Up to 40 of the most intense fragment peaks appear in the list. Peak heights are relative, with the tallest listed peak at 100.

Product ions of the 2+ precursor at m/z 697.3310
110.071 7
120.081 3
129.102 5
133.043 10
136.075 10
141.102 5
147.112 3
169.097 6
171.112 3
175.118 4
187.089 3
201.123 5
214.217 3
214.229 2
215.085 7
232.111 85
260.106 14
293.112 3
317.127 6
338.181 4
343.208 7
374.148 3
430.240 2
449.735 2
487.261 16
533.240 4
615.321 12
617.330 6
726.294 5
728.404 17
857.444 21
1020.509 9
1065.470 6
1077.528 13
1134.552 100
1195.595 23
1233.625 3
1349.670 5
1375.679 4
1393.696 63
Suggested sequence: C(+57.02)VGGYELQGSPAR
Confidence in the match: 99%
Formula: C58H92N18O20S
Calculated mass: 1392.6456 Da
Bond coverage: 11 of 12
Neutral mass: 1392.647 Da
Termini: one end was not made by the enzyme
Residues the ladder does not order: P11-A12
Interpreted peaks:
110.071 7 n/a
120.081 3 n/a
129.102 5 n/a
133.043 10 a1
136.075 10 immonium Y
141.102 5 internal PA-CO
147.112 3 n/a
169.097 6 internal PA
171.112 3 n/a
175.118 4 y1
187.089 3 n/a
201.123 5 n/a
214.217 3 n/a
214.229 2 n/a
215.085 7 n/a
232.111 85 a2
260.106 14 b2
293.112 3 internal YE
317.127 6 b3
338.181 4 n/a
343.208 7 y3
374.148 3 b4
430.240 2 y4
449.735 2 n/a
487.261 16 y5
533.240 4 n/a
615.321 12 y6
617.330 6 n/a
726.294 5 n/a
728.404 17 y7
857.444 21 y8
1020.509 9 y9
1065.470 6 n/a
1077.528 13 y10
1134.552 100 y11
1195.595 23 n/a
1233.625 3 y12
1349.670 5 n/a
1375.679 4 n/a
1393.696 63 n/a

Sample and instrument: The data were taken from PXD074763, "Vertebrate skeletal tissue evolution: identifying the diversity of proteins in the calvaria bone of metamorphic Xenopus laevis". The biological source of the sample is Xenopus laevis. Sample details: material: calvaria bone (frontoparietal); time: stage NF60 (metamorphic tadpole). Proteins were subjected to digestion with trypsin. The data come from Q Exactive HF-X. Fragment m/z values are singly charged equivalents where a charge could be assigned, and as recorded otherwise.